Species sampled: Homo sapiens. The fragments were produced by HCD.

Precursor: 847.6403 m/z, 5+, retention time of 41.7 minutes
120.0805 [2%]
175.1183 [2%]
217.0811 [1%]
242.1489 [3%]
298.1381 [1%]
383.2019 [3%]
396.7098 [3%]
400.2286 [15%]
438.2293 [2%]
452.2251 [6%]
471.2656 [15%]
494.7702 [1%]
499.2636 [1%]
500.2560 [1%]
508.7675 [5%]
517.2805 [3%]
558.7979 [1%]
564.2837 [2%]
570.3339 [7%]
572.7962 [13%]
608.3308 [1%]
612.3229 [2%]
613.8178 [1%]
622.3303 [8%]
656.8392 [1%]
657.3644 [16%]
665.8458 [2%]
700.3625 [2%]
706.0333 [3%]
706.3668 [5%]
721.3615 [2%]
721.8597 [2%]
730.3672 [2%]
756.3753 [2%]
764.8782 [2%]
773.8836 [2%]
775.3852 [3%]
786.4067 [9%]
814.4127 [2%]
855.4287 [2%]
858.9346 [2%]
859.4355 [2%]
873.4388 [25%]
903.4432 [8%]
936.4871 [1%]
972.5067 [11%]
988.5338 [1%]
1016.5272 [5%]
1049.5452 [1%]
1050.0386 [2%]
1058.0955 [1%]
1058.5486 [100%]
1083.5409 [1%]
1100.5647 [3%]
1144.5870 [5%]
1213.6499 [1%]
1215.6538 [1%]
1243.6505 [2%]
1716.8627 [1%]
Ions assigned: y1 +R = 175.1183, y4 +PGA = 400.2286, y5 +A = 471.2656, y6 +V = 570.3339, y7 +S = 657.3644, y8 +E = 786.4067, y9 +S = 873.4388, y10 +V = 972.5067, y11 +Q = 1100.5647, y12 +L = 1213.6499, y17(2+) = 936.4871, y19(2+) +FP = 1058.5486, y19(3+) = 706.0333, y4-17 = 383.2019, y9-18 = 855.4287, y11-17 = 1083.5409, y19-18(2+) = 1049.5452, y19-17(2+) = 1050.0386, int(SE) = 217.0811, int(QL) = 242.1489, int(PRPNYQ) = 756.3753, F immonium = 120.0805, y19(3+) iso1 = 706.3668
Call: PVAVSAVEVEILDINDNSPRFPRPNYQLQVSESVAPGAR, high
Modified residues: none
Formula: C186H297N53O60
Share of listed intensity explained: 70%
Protein match: Protocadherin alpha-C2 (PCDHAC2, Q9Y5I4)
Organism: Homo sapiens
Observed mass: 4233.165 Da
Order not shown by the fragments: P1-R20, F21-P22, R23-Q27, P36-A38